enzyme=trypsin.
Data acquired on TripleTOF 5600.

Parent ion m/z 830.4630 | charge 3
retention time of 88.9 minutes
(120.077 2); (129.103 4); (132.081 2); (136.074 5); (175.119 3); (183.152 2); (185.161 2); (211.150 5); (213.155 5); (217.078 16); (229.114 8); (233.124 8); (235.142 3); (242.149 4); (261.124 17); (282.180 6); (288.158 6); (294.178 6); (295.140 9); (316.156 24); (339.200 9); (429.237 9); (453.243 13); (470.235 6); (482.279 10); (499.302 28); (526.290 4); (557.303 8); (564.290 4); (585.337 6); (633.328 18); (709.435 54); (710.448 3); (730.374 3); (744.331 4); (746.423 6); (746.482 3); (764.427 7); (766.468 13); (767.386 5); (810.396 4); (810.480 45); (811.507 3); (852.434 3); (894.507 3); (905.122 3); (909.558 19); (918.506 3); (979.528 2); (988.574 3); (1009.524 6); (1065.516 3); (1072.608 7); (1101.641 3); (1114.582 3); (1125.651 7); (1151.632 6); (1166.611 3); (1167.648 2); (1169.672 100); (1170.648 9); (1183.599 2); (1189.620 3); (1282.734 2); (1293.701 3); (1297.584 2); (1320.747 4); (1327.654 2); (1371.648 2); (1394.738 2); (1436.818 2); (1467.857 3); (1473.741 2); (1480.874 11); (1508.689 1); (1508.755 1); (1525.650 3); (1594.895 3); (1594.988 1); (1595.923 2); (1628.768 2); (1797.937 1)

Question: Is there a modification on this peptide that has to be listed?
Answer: No modifications to list.

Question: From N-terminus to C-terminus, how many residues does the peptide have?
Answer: The peptide has 23 residues.

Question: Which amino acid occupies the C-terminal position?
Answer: R (arginine).

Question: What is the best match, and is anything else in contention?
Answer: SEVLQPIQNPTLPYVTPIPGGLR, 99%

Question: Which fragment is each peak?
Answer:
immonium Y 136.074
y1 175.119
b2 217.078
int. LQ 242.149
int. PY 261.124
a3 288.158
b3 316.156
int. LQP 339.200
b4 429.237
int. PIQN 453.243
y5-NH3 482.279
y5 499.302
b5 557.303
y11++ 585.337
y7 709.435
y8 810.480
y9 909.558
y17++ 918.506
b9 1009.524
y10 1072.608
y11 1169.672
b11-H2O 1189.620
y12 1282.734
y14 1480.874
y15 1594.895

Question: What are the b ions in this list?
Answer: b2, b3, b4, b5 and b9.

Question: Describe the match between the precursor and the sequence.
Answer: Computed m/z 830.4636, giving -0.7 ppm error.